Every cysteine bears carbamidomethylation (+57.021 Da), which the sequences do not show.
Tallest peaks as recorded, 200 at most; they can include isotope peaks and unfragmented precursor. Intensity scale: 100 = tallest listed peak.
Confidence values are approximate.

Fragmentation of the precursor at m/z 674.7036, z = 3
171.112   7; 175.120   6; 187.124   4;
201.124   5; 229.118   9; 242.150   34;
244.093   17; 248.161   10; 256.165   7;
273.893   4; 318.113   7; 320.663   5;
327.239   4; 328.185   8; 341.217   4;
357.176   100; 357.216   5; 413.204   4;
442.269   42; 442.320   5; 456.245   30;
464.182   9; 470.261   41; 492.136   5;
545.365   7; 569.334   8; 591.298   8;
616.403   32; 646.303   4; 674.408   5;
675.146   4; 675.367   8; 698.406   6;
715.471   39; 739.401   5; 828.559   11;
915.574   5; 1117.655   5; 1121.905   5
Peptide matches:
1) IGCFLSGGLDSSLVAALLTK, 90%
Elemental formula: C90H152N22O28S | Error: +1.1 ppm | Cleavages seen: 9 of 19 | Source protein: Asparagine synthetase [glutamine-hydrolyzing] (NEMVEDRAFT_v1g163815, A7RXD3) | Taxon: Nematostella vectensis | Observed mass: 2021.089 Da
Identified fragments:
248.161 → y(2)
545.365 → y(5)
616.403 → y(6)
715.471 → y(7)
828.559 → y(8)
915.574 → y(9)
1117.655 → y(11)
171.112 → b(2)
591.298 → b(5)
242.150 → int. VAA
256.165 → int. AAL

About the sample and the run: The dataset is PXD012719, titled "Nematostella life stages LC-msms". Species sampled: Nematostella vectensis. enzyme=trypsin. Recorded on Q Exactive. Processing: isotope clusters collapsed and converted to charge 1; other peaks left as measured.